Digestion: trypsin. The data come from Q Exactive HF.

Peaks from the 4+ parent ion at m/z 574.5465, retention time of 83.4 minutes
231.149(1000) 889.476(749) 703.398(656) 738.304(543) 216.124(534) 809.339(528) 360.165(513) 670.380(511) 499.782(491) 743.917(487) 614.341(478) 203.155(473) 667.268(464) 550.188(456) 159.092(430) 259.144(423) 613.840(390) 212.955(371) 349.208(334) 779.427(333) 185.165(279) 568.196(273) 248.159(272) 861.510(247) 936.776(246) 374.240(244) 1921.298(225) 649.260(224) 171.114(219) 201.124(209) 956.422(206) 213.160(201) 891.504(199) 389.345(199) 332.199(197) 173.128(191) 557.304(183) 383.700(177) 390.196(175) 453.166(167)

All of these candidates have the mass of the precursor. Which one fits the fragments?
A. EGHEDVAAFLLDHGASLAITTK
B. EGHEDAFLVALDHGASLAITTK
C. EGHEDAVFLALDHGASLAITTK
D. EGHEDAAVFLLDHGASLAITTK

Choice A, EGHEDVAAFLLDHGASLAITTK.

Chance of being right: 99%
Explained peaks: 738.304 -> b7+ | 809.339 -> b8+ | 670.380 -> y13++ | 499.782 -> y10++ | 743.917 -> y14++ | 614.341 -> y12++ M+1 | 667.268 -> b6+ | 550.188 -> b5-H2O+ | 613.840 -> y12++ | 349.208 -> y3+ | 779.427 -> y15++ | 568.196 -> b5+ | 248.159 -> y2+ | 861.510 -> y9+ | 649.260 -> b6-H2O+ | 171.114 -> int(VA) | 201.124 -> int(SL) | 956.422 -> b9+ | 332.199 -> int(AFL) | 173.128 -> int(SL-CO) | 557.304 -> y11++ | 453.166 -> b4+